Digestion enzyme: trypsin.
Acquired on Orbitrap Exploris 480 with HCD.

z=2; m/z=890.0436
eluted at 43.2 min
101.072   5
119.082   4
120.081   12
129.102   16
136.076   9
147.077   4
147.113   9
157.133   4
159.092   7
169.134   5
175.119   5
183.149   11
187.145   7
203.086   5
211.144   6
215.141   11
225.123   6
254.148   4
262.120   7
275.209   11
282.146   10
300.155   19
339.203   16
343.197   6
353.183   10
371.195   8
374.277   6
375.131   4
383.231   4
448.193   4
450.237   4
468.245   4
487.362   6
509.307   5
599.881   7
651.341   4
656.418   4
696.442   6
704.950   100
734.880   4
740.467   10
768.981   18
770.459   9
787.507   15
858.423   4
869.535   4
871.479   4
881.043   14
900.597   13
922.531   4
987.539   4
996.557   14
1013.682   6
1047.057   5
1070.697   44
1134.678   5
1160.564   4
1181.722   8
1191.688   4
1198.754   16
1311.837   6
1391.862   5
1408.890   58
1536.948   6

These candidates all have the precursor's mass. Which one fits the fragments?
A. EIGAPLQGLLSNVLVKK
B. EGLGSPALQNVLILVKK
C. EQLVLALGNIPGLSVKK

A = EIGAPLQGLLSNVLVKK. Match counts for b and y ions: 20 for A, 6 for B and 6 for C.

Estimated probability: 99%
Peak assignments: 704.950 y13(2+) | 1408.890 y13 | 1070.697 y10 | 300.155 b3 | 768.981 y15(2+) | 129.102 y1-H2O | 339.203 internal PLQ | 1198.754 y11 | 787.507 y7 | 881.043 prec-H2O(2+) | 900.597 y8 | 275.209 y2 | 183.149 internal PL-CO | 215.141 a2 | 740.467 y14(2+) | 282.146 b3-H2O | 353.183 b4-H2O | 147.113 y1 | 1181.722 y11-NH3 | 371.195 b4 | 599.881 y11(2+) | 343.197 a4 | 211.144 internal PL | 374.277 y3 | 1311.837 y12 | 487.362 y4 | 225.123 b2-H2O | 696.442 y13-NH3(2+) | 1536.948 y15 | 1013.682 y9 | 101.072 immonium Q | 509.307 internal PLQGL | 1391.862 y13-NH3 | 656.418 y12(2+) | 468.245 b5 | 450.237 b5-H2O